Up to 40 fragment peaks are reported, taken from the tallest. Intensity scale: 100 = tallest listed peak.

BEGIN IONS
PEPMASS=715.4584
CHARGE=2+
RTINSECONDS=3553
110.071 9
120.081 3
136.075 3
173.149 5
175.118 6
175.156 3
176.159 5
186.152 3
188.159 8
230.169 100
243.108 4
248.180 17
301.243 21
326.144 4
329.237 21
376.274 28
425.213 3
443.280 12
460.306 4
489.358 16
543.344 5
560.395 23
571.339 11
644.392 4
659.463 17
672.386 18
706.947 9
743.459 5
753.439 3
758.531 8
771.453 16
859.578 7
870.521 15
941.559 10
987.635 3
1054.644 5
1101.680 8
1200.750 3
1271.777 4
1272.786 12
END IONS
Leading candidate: (+229.16)-VNQTVVALK(+229.16) (0.99)
Precursor mass error: -3.3 ppm | Matched intensity: 80% | Backbone bonds with an ion: 8 of 8 | Organism: Mus musculus | Order not shown by the fragments: none
Assignments: whole tag = 230.169, int NQ = 243.108, a1 = 301.243, b1 = 329.237, y1 = 376.274, b2 = 443.280, y2 = 489.358, a3 = 543.344, y3 = 560.395, b3 = 571.339, a4 = 644.392, y4 = 659.463, b4 = 672.386, precursor-NH3^2+ = 706.947, a5 = 743.459, b5-H2O = 753.439, y5 = 758.531, b5 = 771.453, y6 = 859.578, b6 = 870.521, b7 = 941.559, y7 = 987.635, b8 = 1054.644, y8 = 1101.680

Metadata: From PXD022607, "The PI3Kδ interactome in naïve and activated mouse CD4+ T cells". The sample analysed here came from Mus musculus. The digesting enzyme was trypsin. The instrument in this experiment was Q Exactive Plus; ions were fragmented by HCD.